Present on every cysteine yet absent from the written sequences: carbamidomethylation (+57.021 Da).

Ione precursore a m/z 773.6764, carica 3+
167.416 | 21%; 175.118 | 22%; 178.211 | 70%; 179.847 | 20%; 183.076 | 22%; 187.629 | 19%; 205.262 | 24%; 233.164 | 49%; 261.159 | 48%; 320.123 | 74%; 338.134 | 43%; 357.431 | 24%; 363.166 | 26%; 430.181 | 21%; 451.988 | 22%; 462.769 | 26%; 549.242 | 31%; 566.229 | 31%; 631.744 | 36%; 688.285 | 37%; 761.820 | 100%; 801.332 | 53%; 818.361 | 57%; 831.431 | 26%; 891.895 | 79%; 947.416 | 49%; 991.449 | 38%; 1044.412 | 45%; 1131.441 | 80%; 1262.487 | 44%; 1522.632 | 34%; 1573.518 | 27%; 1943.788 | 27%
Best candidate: SSYAQFLFLMSGADHDQMDR
Reliability: very high, 99%
Alternative assignments: none
Molecular formula: C100H147N27O33S2
Monoisotopic mass: 2318.0096 Da
Share of listed intensity explained: 74%
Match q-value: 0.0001
Observed mass: 2318.007 Da
Fragment matches: y1 at 175.118; FL-CO internal at 233.164; FL internal at 261.159; b3-H2O at 320.123; b3 at 338.134; YAQ internal at 363.166; y4 at 549.242; y10²⁺ at 566.229; y11²⁺ at 631.744; y12²⁺ at 688.285; y13²⁺ at 761.820; y6 at 801.332; y14²⁺ at 818.361; y15²⁺ at 891.895; y16-NH3²⁺ at 947.416; y17²⁺ at 991.449; y9 at 1044.412; y10 at 1131.441; y11 at 1262.487; y13 at 1522.632

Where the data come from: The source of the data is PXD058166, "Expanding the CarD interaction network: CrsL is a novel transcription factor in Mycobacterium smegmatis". The material is from Mycolicibacterium smegmatis. Sample details: material: cells; genotype: ApeB-FLAG; treatment: anhydrotetracycline induction; dose: 10 ng/mL anhydrotetracycline; time: stationary phase (24 h); medium: Middlebrook 7H9 with 0.2% glycerol and 0.05% Tween 80; extract: anti-FLAG immunoprecipitation eluate. Digestion: trypsin. These are HCD spectra acquired on Orbitrap Fusion Lumos.